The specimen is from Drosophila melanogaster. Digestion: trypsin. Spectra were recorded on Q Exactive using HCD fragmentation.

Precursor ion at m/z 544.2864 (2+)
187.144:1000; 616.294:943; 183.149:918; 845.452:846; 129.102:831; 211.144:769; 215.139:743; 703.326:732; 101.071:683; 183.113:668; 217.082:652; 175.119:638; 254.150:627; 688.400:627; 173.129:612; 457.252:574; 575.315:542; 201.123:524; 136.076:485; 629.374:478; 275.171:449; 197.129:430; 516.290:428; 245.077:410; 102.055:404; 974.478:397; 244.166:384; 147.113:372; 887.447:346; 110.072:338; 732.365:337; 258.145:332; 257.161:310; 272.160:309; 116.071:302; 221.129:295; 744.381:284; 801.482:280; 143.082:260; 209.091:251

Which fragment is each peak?
101.071 Q immonium | 102.055 E immonium | 129.102 y1-H2O+ | 147.113 y1+ | 173.129 a2+ | 183.113 b2-H2O+ | 201.123 b2+ | 244.166 a3+ | 254.150 b3-H2O+ | 257.161 y2-H2O+ | 258.145 y2-NH3+ | 272.160 b3+ | 275.171 y2+ | 616.294 y5+ | 703.326 y6+ | 887.447 y8+ | 974.478 y9+

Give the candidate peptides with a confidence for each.
ISALSPEDQK [0.99]

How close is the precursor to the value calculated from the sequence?
The m/z should be 544.2851 in theory, so the error is +2.3 ppm.

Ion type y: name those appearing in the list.
y1, y2, y5, y6, y8 and y9.

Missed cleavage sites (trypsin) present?
None.

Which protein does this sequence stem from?
Regeneration, isoform B (rgn, M9PFV8), residues 761 to 770.